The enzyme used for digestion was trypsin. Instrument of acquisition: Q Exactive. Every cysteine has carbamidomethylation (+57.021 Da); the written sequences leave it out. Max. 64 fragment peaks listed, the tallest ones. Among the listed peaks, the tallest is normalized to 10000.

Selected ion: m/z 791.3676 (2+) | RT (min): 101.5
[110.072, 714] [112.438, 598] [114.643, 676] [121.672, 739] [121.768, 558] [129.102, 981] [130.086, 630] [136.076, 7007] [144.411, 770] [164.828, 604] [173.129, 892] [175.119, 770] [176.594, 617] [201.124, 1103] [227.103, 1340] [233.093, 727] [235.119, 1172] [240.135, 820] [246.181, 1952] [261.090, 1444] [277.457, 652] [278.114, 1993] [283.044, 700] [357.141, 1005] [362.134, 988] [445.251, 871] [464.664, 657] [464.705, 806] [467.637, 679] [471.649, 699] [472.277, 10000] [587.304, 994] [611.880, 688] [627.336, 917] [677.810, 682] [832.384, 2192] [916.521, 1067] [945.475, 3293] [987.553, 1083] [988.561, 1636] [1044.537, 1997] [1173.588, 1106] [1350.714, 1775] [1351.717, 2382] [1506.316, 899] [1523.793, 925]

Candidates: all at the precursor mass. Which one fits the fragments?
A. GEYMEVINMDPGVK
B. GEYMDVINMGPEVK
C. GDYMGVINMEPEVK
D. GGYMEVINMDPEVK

D, GGYMEVINMDPEVK. b and y ions with a match: 1 for A, 2 for B, 2 for C and 8 for D.

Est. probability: 99%
Identified fragments:
246.181: y2+
472.277: y4+
587.304: y5+
832.384: y7+
945.475: y8+
1044.537: y9+
1173.588: y10+
278.114: b3+
129.102: y1-H2O+
130.086: y1-NH3+
227.103: internal PE
261.090: internal ME
136.076: immonium Y